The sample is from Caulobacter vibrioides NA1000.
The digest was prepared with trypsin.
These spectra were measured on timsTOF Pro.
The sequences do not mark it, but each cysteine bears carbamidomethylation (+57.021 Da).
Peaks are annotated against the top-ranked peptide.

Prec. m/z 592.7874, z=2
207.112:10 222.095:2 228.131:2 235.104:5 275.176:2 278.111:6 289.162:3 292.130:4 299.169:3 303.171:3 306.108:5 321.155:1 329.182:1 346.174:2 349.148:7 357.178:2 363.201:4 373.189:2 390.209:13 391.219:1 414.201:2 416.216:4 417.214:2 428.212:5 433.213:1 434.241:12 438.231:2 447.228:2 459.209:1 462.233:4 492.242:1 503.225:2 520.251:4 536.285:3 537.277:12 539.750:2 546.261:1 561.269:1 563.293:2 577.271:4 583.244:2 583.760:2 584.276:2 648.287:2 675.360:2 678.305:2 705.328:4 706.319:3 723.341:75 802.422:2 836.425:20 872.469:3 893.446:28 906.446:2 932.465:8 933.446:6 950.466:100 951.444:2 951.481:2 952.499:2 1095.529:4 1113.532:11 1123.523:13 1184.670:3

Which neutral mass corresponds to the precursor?
Applying (m/z − 1.00728) × 2 yields 1183.560 Da.

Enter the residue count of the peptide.
11 amino acid residues.

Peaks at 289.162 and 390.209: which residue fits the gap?
Measured gap 101.047 versus residue mass 101.048: a match to threonine (T).

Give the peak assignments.
- 289.16: y(2)
- 390.21: y(3)
- 537.28: y(4)
- 723.34: y(6)
- 836.43: y(7)
- 893.45: y(8)
- 447.23: y(8) 2+
- 950.47: y(9)
- 1113.53: y(10)
- 235.10: b(2)
- 292.13: b(3)
- 349.15: b(4)
- 462.23: b(5)
- 373.19: y(3)-NH3
- 520.25: y(4)-NH3
- 577.27: y(5)-NH3
- 705.33: y(6)-H2O
- 706.32: y(6)-NH3
- 932.47: y(9)-H2O
- 933.45: y(9)-NH3
- 1095.53: y(10)-H2O
- 207.11: a(2)
- 321.16: a(4)
- 434.24: a(5)
- 584.28: p-NH3 2+
- 278.11: internal YGG
- 357.18: internal GGLE

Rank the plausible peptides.
AYGGLEGFTNR (99%)

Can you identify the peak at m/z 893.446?
The peak at m/z 893.446 is assigned to y(8), which represents the last 8 residues (GLEGFTNR), charge 1+.

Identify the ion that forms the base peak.
Peak at m/z 950.466, assigned y(9): the last 9 residues (GGLEGFTNR), charge 1+.

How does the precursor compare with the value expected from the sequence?
Calculated m/z 592.7884 implies an error of -1.6 ppm.